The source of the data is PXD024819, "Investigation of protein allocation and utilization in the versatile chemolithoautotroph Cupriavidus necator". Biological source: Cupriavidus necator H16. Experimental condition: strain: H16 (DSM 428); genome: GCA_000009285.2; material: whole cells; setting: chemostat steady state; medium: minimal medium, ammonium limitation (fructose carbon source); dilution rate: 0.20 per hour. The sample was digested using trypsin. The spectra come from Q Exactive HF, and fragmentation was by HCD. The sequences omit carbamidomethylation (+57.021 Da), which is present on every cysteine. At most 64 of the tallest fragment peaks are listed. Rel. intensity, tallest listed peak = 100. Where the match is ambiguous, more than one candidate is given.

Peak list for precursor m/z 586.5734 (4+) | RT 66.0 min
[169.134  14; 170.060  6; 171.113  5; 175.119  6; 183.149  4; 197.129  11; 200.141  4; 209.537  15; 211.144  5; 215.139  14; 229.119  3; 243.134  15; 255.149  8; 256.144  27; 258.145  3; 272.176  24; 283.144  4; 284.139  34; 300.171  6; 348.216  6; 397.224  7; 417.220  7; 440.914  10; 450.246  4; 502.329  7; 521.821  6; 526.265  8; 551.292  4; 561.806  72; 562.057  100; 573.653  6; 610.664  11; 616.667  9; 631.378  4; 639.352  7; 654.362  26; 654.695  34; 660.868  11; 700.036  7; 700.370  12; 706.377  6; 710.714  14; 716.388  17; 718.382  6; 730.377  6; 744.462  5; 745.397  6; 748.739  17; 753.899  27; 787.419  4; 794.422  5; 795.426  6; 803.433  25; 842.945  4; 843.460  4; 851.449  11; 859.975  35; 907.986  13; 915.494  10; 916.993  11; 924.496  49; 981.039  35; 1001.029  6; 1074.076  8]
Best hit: VPWLELVADYDRIRDLIEK
Conf.: high
Also possible: nothing close
Chemical formula: C108H171N27O31
Error: +0.5 ppm
Share of listed intensity explained: 76%
Bond coverage: 11 of 18
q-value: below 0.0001
Protein match: FdhF/YdeP family oxidoreductase (cbbB, Q0K1F2)
Residues: 567-585
Neutral mass: 2342.264 Da
Order not shown by the fragments: Y10-D11, R12-D15, L16-K19
Fragment annotation:
ion	m/z
a(2)	169.134
internal VA	171.113
b(2)	197.129
internal LE-CO	215.139
internal DL	229.119
internal LE	243.134
internal PW-CO	256.144
y(2)-H2O	258.145
internal PW	284.139
y(5)-H2O++	300.171
y(8)+++	348.216
internal PWL	397.224
y(10)+++	440.914
y(4)	502.329
y(8)++	521.821
internal PWLE	526.265
y(18)++++	561.806
y(18)++++ isotope	562.057
y(14)+++	573.653
y(15)+++	616.667
internal PWLEL	639.352
y(16)+++	654.362
y(16)+++ isotope	654.695
y(10)++	660.868
y(17)+++	716.388
y(11)++	718.382
y(18)+++	748.739
y(12)++	753.899
y(13)-H2O++	794.422
y(13)++	803.433
y(14)++	859.975
y(15)-H2O++	915.494
y(15)++	924.496
y(16)++	981.039
y(17)++	1074.076